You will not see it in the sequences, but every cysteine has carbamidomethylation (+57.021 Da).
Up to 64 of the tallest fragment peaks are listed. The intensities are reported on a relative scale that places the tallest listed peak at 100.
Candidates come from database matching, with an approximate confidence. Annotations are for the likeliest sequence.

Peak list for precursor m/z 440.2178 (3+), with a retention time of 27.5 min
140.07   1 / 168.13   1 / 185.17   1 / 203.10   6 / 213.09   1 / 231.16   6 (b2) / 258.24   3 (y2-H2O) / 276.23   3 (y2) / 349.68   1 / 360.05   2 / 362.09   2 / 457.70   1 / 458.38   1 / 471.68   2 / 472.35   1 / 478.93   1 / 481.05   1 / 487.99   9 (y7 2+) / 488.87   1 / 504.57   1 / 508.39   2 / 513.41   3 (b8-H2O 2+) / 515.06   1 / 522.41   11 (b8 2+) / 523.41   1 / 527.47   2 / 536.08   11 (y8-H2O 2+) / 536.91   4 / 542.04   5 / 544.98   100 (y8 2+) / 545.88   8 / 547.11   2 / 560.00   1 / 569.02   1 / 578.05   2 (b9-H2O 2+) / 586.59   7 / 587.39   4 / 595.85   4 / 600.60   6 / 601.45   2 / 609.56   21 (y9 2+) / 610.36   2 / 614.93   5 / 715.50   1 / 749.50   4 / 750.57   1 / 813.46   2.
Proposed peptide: TENLYRHEEK (99%)
Mods: none | Molecular formula: C56H87N17O20 | Calculated mass: 1317.6313 Da | Precursor error: +0.2 ppm | Intensity explained: 65% | Cleavages seen: 4 of 9 | Organism: Bdellovibrio bacteriovorus | Neutral mass: 1317.632 Da

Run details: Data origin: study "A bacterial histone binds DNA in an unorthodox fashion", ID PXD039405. Sample details: organism: Bdellovibrio bacteriovorus; material: cells; extract: sucrose gradient top fraction (soluble cytosolic proteins); method: LTQ Orbitrap Velos, CID, 120 min stepped gradient. Protease used: trypsin. Fragmented by CID. Fragment tolerance: 0.5 m/z.